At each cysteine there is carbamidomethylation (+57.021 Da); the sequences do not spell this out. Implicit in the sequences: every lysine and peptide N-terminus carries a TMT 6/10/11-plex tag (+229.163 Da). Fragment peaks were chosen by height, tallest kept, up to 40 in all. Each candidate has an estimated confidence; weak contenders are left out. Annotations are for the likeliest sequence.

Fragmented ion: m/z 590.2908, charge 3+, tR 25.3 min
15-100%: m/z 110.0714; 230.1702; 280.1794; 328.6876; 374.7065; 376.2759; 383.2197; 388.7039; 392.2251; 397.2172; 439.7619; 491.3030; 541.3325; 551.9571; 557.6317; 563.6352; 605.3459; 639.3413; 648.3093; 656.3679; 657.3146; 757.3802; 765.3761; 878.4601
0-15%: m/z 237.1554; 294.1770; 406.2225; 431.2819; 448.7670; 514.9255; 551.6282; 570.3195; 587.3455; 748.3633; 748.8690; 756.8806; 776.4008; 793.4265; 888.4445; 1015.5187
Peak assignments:
376.2759  y1+
491.3030  y2+
605.3459  y3+
765.3761  y4+
878.4601  y5+
1015.5187  y6+
237.1554  b2++
587.3455  b3+
294.1770  b3++
570.3195  b3-NH3+
656.3679  b4-H3PO4+
328.6876  b4-H3PO4++
793.4265  b5-H3PO4+
397.2172  b5-H3PO4++
648.3093  b9-H3PO4++
557.6317  p-H3PO4+++
110.0714  imm(H)
230.1702  cleaved tag
ID: SRNS[+79.9663]HICNDK
Conf.: high
Next best: none close
PTMs: phosphorylation on S4
Chemical formula: C63[13C]8H120N21[15N]2O25PS
Calculated mass: 1767.8493 Da
Intensity explained: 57%
Backbone bonds with an ion: 8 of 9
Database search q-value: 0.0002
From protein: tRNA (guanine(26)-N(2))-dimethyltransferase (PF3D7_1319300, Q8IEC3)
Location: 26-35
Protein's organism: Plasmodium falciparum
Stretches of unproven order: S1-R2

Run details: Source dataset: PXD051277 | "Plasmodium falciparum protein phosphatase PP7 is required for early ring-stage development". Organism of origin: Plasmodium falciparum 3D7. The sample was digested using trypsin. The spectra come from Orbitrap Eclipse, and fragmentation was by HCD.